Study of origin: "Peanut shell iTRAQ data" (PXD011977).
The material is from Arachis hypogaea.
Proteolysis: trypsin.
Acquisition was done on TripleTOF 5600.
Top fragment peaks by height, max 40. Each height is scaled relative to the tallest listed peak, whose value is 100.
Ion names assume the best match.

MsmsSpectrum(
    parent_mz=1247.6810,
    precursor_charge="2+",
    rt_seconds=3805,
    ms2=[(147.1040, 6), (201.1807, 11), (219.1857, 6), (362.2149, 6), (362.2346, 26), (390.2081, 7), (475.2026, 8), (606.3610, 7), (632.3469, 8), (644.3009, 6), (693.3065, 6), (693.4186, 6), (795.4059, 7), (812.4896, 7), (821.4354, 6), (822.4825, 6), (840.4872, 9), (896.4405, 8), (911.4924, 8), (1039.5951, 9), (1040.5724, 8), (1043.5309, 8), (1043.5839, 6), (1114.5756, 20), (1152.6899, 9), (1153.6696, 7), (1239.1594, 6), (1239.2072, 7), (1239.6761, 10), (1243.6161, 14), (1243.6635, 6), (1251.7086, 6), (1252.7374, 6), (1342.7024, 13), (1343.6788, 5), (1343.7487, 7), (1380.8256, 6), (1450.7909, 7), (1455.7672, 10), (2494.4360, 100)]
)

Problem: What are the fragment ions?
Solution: 390.2081 -> y3 +TNR, 632.3469 -> y5 +LE, 795.4059 -> y6 +Y, 896.4405 -> y7 +T, 1043.5309 -> y8 +F, 1114.5756 -> y9 +A, 1243.6161 -> y10 +E, 1455.7672 -> y12 +LV, 362.2346 -> b1 +[iTRAQ8plex]-G, 606.3610 -> b3 +PF, 911.4924 -> b6 +SFA, 1251.7086 -> b9 +QLV, 1239.1594 -> precursor-NH3++

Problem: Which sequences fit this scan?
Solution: {"[iTRAQ8plex]-GPFSFAQLVEAFTYLETNR": 0.99}

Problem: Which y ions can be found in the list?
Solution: y3, y5, y6, y7, y8, y9, y10 and y12.